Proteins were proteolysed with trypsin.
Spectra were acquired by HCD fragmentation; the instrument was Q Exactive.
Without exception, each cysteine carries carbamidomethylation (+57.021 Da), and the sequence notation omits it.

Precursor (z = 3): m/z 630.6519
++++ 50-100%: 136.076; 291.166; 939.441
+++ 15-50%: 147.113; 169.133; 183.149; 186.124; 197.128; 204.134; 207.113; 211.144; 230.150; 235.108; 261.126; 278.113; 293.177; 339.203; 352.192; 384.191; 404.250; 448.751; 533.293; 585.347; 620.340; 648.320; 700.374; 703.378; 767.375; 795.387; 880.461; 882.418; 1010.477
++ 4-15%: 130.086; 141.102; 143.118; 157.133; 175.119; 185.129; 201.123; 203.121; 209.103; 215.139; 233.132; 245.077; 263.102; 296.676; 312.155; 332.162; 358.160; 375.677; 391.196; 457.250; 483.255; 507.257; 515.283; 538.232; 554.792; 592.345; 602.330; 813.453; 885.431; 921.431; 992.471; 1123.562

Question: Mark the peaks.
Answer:
147.113 y1
204.134 y2
291.166 y3
404.250 y4
533.293 y5
648.320 y6
795.387 y7
882.418 y8
939.441 y9
1010.477 y10
1123.562 y11
230.150 b2
507.257 b4
620.340 b5
767.375 b6
384.191 b6++
880.461 b7
130.086 y1-NH3
186.124 y2-H2O
515.283 y5-H2O
921.431 y9-H2O
992.471 y10-H2O
602.330 b5-H2O
703.378 b6-CH4SO
375.677 b6-NH3++
592.345 a5
157.133 LA-CO internal
185.129 LA internal
201.123 LS internal
207.113 SF-CO internal
233.132 IM[+15.9949]-CO internal
235.108 SF internal
245.077 DE internal
261.126 IM[+15.9949] internal
263.102 FD internal
278.113 YN internal
332.162 M[+15.9949]LA internal
358.160 DEL internal
391.196 YNI internal
538.232 YNIM[+15.9949] internal
136.076 immonium Y

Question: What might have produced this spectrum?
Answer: TKYNIM[+15.9949]LAGSFDELSGK (confidence 0.99)

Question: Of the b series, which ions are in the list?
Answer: b2, b4, b5, b6 and b7.

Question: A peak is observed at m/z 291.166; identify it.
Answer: The ion observed at m/z 291.166 is y3. It represents the last 3 residues (SGK), charge 1+.

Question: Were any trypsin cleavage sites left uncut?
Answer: 1, after K2.

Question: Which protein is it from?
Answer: Aminotransferase, class V (ROSINTL182_08085, C7GDT3), residues 317 to 333 (shared; other genes: 1).